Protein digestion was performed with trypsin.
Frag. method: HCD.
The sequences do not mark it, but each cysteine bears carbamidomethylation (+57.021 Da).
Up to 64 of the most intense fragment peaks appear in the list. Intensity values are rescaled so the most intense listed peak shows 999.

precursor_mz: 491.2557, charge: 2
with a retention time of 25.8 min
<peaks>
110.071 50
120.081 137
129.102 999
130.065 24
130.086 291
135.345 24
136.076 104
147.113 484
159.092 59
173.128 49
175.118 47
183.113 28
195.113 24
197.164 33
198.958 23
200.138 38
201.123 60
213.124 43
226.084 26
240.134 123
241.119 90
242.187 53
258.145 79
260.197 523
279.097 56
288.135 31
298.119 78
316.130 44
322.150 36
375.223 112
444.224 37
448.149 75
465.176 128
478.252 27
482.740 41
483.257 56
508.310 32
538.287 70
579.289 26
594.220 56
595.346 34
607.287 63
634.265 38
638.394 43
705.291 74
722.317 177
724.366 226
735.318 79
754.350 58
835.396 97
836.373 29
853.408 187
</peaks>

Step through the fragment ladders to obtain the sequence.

The 2+ precursor at m/z 491.2557 corresponds to a neutral mass of 980.497 Da.

y ladder, read from the C-terminal end, beginning with water plus a proton (19.018):
y1 147.113: +128.095 = K
y2 260.197: +113.084 = L/I
y3 375.223: +115.026 = D
y4 538.287: +163.064 = Y
y5 724.366: +186.079 = W
y6 853.408: +129.042 = E
MH+ exceeds the last y ion by 128.10, corresponding to K

Here is the b series, read from the N-terminus and starting from a proton (1.007):
b2 258.145: +257.138 = possibly E + K, or R + T (order not shown)
b3 444.224: +186.079 = W
b4 607.287: +163.063 = Y
b5 722.317: +115.030 = D
b6 835.396: +113.079 = L/I
From the final b ion to the full peptide (MH+, water subtracted): 128.10 = K

matched_peptide = KEWYDLK; calculated_mass = 980.497 Da. The steps do not tell L from I, so the letters chosen there are not shown by the ladders.

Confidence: 99%
Identified fragments: 129.102 [y1-H2O], 130.086 [y1-NH3], 136.076 [imm Y], 147.113 [y1], 159.092 [imm W], 240.134 [b2-H2O], 241.119 [b2-NH3], 242.187 [y2-H2O], 258.145 [b2], 260.197 [y2], 279.097 [YD internal], 288.135 [EW-CO internal], 298.119 [EW-H2O internal], 316.130 [EW internal], 375.223 [y3], 444.224 [b3], 465.176 [WYD internal], 482.740 [precursor-NH3^2], 538.287 [y4], 579.289 [a4], 594.220 [EWYD internal], 607.287 [b4], 705.291 [b5-NH3], 722.317 [b5], 724.366 [y5], 835.396 [b6], 853.408 [y6]